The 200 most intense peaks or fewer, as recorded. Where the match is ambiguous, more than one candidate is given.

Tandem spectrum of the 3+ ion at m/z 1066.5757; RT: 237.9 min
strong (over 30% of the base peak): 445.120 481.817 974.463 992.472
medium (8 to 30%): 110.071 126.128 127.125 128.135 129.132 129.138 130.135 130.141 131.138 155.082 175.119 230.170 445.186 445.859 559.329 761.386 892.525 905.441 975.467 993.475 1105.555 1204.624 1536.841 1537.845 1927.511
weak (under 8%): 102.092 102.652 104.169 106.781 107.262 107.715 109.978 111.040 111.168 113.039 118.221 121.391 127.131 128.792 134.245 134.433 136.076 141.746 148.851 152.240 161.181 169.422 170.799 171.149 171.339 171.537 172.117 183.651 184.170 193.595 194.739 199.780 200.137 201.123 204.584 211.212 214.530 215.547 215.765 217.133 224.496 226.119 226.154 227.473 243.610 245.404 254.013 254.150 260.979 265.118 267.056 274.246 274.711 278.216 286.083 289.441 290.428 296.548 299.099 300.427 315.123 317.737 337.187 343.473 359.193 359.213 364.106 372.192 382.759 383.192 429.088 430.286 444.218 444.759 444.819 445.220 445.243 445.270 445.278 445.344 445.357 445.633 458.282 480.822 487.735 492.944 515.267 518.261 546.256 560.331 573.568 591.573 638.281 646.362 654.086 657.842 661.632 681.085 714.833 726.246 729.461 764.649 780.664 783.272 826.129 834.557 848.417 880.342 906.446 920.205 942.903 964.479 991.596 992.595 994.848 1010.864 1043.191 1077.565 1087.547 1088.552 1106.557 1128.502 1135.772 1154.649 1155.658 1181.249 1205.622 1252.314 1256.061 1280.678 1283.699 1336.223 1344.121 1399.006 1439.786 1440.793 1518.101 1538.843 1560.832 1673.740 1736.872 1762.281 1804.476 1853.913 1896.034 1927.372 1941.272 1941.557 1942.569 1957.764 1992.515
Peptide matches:
1) [TMT6plex]-EVTSDSGSIVVSGLTPGVEYVYTIQVLR (prob. 0.99)
Modified residues: a TMT 6/10/11-plex tag on the N-terminus
Calculated monoisotopic mass: 3196.7070 Da
Precursor error: -0.5 ppm
Explained intensity: 48%
Bond coverage: 19 of 27
Fragment matches:
m/z 126.128: reporter
m/z 127.125: reporter
m/z 127.131: reporter
m/z 128.135: reporter
m/z 129.132: reporter
m/z 129.138: reporter
m/z 130.135: reporter
m/z 130.141: reporter
m/z 131.138: reporter
m/z 136.076: immonium Y
m/z 175.119: y(1)
m/z 230.170: whole tag
m/z 254.150: PGV internal
m/z 359.193: SGLT internal
m/z 359.213: b(1)
m/z 383.192: PGVE internal
m/z 430.286: a(2)
m/z 458.282: b(2)
m/z 546.256: PGVEY internal
m/z 559.329: b(3)
m/z 560.331: b(3) isotope
m/z 646.362: b(4)
m/z 729.461: y(6)
m/z 761.386: b(5)
m/z 848.417: b(6)
m/z 892.525: y(7)
m/z 905.441: b(7)
m/z 906.446: b(7) isotope
m/z 964.479: a(8)
m/z 974.463: b(8)-H2O
m/z 975.467: b(8)-H2O isotope
m/z 991.596: y(8)
m/z 992.472: b(8)
m/z 992.595: y(8) isotope
m/z 993.475: b(8) isotope
m/z 1077.565: a(9)
m/z 1087.547: b(9)-H2O
m/z 1088.552: b(9)-H2O isotope
m/z 1105.555: b(9)
m/z 1106.557: b(9) isotope
m/z 1154.649: y(9)
m/z 1155.658: y(9) isotope
m/z 1204.624: b(10)
m/z 1205.622: b(10) isotope
m/z 1283.699: y(10)
m/z 1439.786: y(12)
m/z 1440.793: y(12) isotope
m/z 1536.841: y(13)
m/z 1537.845: y(13) isotope
m/z 1538.843: y(13) 2nd isotope
m/z 1560.832: b(14)

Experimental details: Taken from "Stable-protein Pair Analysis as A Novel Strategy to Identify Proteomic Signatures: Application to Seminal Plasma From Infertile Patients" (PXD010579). Sample: Homo sapiens. Recorded for this sample: material: seminal plasma. Cleaved with trypsin. Recorded with HCD fragmentation (instrument: LTQ Orbitrap Velos).